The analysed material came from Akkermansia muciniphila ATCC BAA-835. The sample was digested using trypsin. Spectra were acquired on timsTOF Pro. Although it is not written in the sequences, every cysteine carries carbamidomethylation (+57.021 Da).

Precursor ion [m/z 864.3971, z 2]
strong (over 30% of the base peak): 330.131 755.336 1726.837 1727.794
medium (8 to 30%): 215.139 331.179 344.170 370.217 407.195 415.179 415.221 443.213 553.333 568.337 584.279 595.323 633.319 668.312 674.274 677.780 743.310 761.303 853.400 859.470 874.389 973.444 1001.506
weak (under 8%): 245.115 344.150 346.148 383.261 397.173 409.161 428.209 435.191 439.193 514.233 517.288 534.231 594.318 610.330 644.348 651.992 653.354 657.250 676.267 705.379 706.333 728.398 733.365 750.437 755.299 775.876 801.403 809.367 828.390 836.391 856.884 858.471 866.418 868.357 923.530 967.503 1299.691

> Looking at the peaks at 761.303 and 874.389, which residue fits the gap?
Spacing 113.086 -> leucine or isoleucine (L/I), residue mass 113.084.

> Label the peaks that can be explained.
- 407.195: y3
- 668.312: y5
- 755.336: y6
- 967.503: y8
- 330.131: b3
- 443.213: b4
- 674.274: b6
- 761.303: b7
- 874.389: b8
- 836.391: y7-H2O
- 743.310: b7-H2O
- 1727.794: parent
- 415.179: internal DDIA

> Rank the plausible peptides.
VDDIACSLVSNFMEK
Confidence: 99%

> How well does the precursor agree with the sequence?
Compared with the calculated m/z (864.4026), the error amounts to -6.3 ppm.